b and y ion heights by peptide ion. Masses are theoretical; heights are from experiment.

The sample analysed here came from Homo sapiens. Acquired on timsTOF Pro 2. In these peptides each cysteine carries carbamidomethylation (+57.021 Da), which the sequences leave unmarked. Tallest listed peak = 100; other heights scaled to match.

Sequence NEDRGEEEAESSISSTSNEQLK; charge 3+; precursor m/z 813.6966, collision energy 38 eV
{260.197, 34} <y2>
{480.189, 84} <b8(2+)>
{515.221, 46} <b4>
{515.707, 74} <b9(2+)>
{517.298, 80} <y4>
{580.229, 68} <b10(2+)>
{623.745, 46} <b11(2+)>
{631.341, 48} <y5>
{701.285, 92} <b6>
{705.341, 46} <y13(2+)>
{718.373, 46} <y6>
{767.319, 68} <b14(2+)>
{805.381, 59} <y15(2+)>
{819.421, 10} <y7>
{830.328, 42} <b7>
{906.453, 42} <y8>
{959.370, 50} <b8>
{993.485, 75} <y9>
{1030.407, 28} <b9>
{1106.569, 50} <y10>
{1159.450, 18} <b10>
{1246.482, 67} <b11>
{1280.633, 77} <y12>
{1333.514, 100} <b12>

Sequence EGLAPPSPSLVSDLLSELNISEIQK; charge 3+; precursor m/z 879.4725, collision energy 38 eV
{275.171, 30} <y2>
{300.155, 67} <b3>
{371.193, 51} <b4>
{388.255, 27} <y3>
{517.298, 45} <y4>
{565.298, 39} <b6>
{580.812, 47} <y10(2+)>
{604.330, 100} <y5>
{652.330, 52} <b7>
{717.414, 25} <y6>
{751.409, 30} <y13(2+)>
{831.457, 41} <y7>
{836.415, 14} <b9>
{944.517, 41} <y17(2+)>
{944.541, 30} <y8>
{1048.567, 38} <b11>
{1073.584, 73} <y9>
{1133.612, 42} <y21(2+)>
{1135.599, 6} <b12>
{1160.616, 32} <y10>
{1169.131, 36} <y22(2+)>
{1250.626, 53} <b13>
{1273.700, 28} <y11>

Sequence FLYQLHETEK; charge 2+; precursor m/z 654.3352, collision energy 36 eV
{261.160, 100} <b2>
{377.203, 60} <y3>
{424.223, 69} <b3>
{506.246, 32} <y4>
{552.282, 26} <b4>
{643.305, 65} <y5>
{665.366, 48} <b5>
{756.389, 59} <y6>
{802.425, 14} <b6>
{884.447, 71} <y7>
{931.467, 55} <b7>
{1047.510, 45} <y8>
{1160.595, 14} <y9>

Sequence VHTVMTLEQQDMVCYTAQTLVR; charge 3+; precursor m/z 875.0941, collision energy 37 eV
{274.187, 59} <y2>
{387.271, 74} <y3>
{394.735, 69} <y7(2+)>
{437.251, 29} <b4>
{488.319, 41} <y4>
{520.266, 62} <b9(2+)>
{568.291, 27} <b5>
{605.816, 100} <y10(2+)>
{616.378, 49} <y5>
{641.808, 62} <b11(2+)>
{669.339, 61} <b6>
{671.336, 9} <y11(2+)>
{687.415, 53} <y6>
{707.329, 73} <b12(2+)>
{756.863, 44} <b13(2+)>
{782.423, 65} <b7>
{788.462, 79} <y7>
{911.466, 50} <b8>
{918.410, 91} <b15(2+)>
{951.526, 54} <y8>
{1039.524, 30} <b9>
{1068.482, 40} <b18(2+)>
{1111.557, 80} <y9>
{1119.005, 41} <b19(2+)>
{1143.550, 54} <y19(2+)>
{1167.583, 75} <b10>
{1210.625, 37} <y10>
{1282.610, 9} <b11>
{1413.650, 37} <b12>
{1456.692, 38} <y12>

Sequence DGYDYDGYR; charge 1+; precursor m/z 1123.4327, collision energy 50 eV
{395.204, 43} <y3>
{510.231, 64} <y4>
{614.209, 100} <b5>
{673.294, 83} <y5>
{729.236, 45} <b6>
{786.258, 78} <b7>
{951.384, 66} <y7>
{1008.406, 62} <y8>

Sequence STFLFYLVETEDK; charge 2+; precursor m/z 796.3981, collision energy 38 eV
{336.155, 92} <b3>
{391.182, 91} <y3>
{449.239, 74} <b4>
{492.230, 28} <y4>
{621.273, 74} <y5>
{833.425, 26} <y7>
{996.488, 61} <y8>
{1143.557, 75} <y9>
{1256.641, 100} <y10>